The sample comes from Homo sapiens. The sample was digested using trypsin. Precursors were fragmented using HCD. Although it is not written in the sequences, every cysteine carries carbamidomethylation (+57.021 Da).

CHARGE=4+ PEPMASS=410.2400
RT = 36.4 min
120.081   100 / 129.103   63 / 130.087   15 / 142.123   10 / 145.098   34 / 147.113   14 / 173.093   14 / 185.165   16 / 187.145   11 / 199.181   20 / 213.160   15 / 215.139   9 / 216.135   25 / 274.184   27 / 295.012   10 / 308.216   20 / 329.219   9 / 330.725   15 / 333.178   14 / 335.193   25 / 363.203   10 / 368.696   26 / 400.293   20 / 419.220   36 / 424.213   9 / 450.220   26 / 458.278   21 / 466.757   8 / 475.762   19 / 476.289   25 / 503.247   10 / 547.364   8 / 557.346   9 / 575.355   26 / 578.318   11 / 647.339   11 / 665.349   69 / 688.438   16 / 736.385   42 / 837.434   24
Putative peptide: FSKLVLLTASKDSTK
Reliability: 0.90
Modifications: none
Molecular formula: C74H128N18O23
Calculated monoisotopic mass: 1636.9400 Da
Error: -5.5 ppm
Share of listed intensity explained: 84%
Cleavages seen: 11 of 14
Species: Homo sapiens
Residues whose order the peaks leave open: F1-K3, S13-T14
Interpreted peaks:
immonium F	120.081
y1-18	129.103
y1-17	130.087
int. TA-28	145.098
y1	147.113
int. TA	173.093
int. LV-28	185.165
int. LT-28	187.145
int. LV	213.160
int. LT	215.139
int. SK	216.135
int. SKL	329.219
y6(2+)	333.178
y3	335.193
b3	363.203
y7(2+)	368.696
y8(2+)	419.220
y4	450.220
b4-18	458.278
y9-18(2+)	466.757
y9(2+)	475.762
b4	476.289
a5	547.364
b5-18	557.346
b5	575.355
y5	578.318
y6-18	647.339
y6	665.349
b6	688.438
y7	736.385
y8	837.434